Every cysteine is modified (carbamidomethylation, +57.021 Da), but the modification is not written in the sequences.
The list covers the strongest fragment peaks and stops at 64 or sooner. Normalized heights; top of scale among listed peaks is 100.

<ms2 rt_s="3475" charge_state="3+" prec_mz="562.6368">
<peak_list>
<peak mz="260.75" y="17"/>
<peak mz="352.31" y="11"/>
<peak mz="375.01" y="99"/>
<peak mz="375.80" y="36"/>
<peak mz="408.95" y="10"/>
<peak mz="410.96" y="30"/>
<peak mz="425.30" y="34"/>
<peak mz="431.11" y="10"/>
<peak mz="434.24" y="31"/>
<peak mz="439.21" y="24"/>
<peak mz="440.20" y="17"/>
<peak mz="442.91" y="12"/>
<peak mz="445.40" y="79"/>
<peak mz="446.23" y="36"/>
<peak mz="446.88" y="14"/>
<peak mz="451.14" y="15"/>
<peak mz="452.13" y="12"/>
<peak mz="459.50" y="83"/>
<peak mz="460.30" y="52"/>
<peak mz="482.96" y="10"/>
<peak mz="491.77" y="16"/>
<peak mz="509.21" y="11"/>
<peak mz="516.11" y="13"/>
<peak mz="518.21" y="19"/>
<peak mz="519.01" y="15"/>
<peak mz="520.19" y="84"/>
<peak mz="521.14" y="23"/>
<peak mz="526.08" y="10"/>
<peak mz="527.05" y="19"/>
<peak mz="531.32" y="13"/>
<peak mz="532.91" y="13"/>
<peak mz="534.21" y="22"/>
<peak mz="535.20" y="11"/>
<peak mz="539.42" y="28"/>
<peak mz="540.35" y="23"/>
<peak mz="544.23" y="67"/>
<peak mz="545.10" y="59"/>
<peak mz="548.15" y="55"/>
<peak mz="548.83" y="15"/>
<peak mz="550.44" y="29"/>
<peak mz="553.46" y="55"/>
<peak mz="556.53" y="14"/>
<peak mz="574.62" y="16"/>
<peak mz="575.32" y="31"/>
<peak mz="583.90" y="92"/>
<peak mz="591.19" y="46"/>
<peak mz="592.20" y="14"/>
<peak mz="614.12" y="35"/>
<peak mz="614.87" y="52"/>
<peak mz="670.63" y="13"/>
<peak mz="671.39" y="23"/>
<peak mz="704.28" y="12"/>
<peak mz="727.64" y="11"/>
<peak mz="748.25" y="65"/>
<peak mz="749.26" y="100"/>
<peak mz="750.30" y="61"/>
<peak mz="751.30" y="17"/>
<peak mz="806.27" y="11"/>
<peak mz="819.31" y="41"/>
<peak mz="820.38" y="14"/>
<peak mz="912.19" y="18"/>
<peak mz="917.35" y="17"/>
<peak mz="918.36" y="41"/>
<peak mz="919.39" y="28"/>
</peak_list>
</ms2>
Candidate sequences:
* KNNPQATIDIAPTFR, 90%
Modified residues: none | Formula: C74H120N22O23 | Error: -0.7 ppm | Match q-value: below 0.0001 | Protein: Probable hypoxanthine oxidase XdhD (xdhD, Q8XD64) | Taxon: Escherichia coli | Residues the ladder does not order: K1-I8, P12-R15
Peak labels:
| m/z | ion |
|---|---|
| 260.75 | y4^2 |
| 434.24 | b8^2 |
| 491.77 | b9^2 |
| 520.19 | y4 |
| 521.14 | y4 iso1 |
| 548.15 | b10^2 |
| 583.90 | b11^2 |
| 591.19 | y5 |
| 592.20 | y5 iso1 |
| 704.28 | y6 |
| 819.31 | y7 |
| 820.38 | y7 iso1 |

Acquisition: The sample originates from Escherichia coli. Conditions of this sample: method: C18 nanoLC, Orbitrap Fusion Lumos, positive mode, DDA CID. enzyme=trypsin. Precursors were fragmented using CID. Fragments were measured at unit resolution, so match them within 0.5 m/z.